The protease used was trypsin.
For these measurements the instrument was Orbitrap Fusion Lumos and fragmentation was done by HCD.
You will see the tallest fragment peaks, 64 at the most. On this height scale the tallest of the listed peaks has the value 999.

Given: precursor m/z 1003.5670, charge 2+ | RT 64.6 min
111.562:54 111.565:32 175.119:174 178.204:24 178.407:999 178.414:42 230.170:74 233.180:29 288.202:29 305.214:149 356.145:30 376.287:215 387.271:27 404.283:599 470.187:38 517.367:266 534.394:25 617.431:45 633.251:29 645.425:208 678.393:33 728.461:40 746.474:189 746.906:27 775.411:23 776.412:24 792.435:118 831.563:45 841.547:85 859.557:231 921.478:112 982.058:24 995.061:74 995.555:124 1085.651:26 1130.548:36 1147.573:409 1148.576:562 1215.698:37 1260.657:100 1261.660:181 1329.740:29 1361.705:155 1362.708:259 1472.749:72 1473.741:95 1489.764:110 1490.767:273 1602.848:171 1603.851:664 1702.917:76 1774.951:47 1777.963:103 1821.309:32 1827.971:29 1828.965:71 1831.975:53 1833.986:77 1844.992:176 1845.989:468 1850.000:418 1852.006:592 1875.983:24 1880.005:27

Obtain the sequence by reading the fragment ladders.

Neutral mass 2005.119 Da (precursor m/z 1003.5670, 2+).

Reading the y ions from the C-terminus, with water plus a proton (19.018) as the start:
y1 175.119: +156.101 = R
y2 288.202: +113.083 = L/I
y3 387.271: +99.069 = V
y5 678.393: +291.122 = possibly Q + Y
y6 792.435: +114.042 = N
y7 921.478: +129.043 = E
y9 1147.573: +226.095 = possibly E + P
y10 1260.657: +113.084 = L/I
y11 1361.705: +101.048 = T
y12 1489.764: +128.059 = Q
y13 1602.848: +113.084 = L/I
Mass difference, last y ion to MH+: 403.28 = V with the terminal +304.21

The b ions, taken from the N-terminus, build up from a proton (1.007):
b1 404.283: +403.276 = V with the terminal +304.21
b2 517.367: +113.084 = L/I
b3 645.425: +128.058 = Q
b4 746.474: +101.049 = T
b5 859.557: +113.083 = L/I
b7 1085.651: +226.094 = possibly E + P

That gives (+304.21)-VLQTL[gap 226.094]EN[gap 291.122]VLR; these steps do not settle the rest. Leu and Ile weigh the same, so both are written L.

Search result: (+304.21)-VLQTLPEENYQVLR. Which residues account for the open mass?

226.094 = PE (calculated 226.095)
291.122 = YQ (calculated 291.122)
Whole peptide: calculated 2005.117 Da, measured 2005.119.

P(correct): 99%
Ion assignments: 175.12 y_1, 288.20 y_2, 305.21 whole tag, 356.15 PEE internal, 376.29 a_1, 387.27 y_3, 404.28 b_1, 470.19 PEEN internal, 517.37 b_2, 617.43 a_3, 633.25 PEENY internal, 645.43 b_3, 678.39 y_5, 728.46 b_4-H2O, 746.47 b_4, 775.41 y_6-NH3, 792.44 y_6, 831.56 a_5, 841.55 b_5-H2O, 859.56 b_5, 921.48 y_7, 995.06 prec-NH3++, 995.56 prec-NH3++ isotope, 1085.65 b_7, 1130.55 y_9-NH3, 1147.57 y_9, 1148.58 y_9 isotope, 1260.66 y_10, 1361.71 y_11, 1472.75 y_12-NH3, 1473.74 y_12-NH3 isotope, 1489.76 y_12, 1602.85 y_13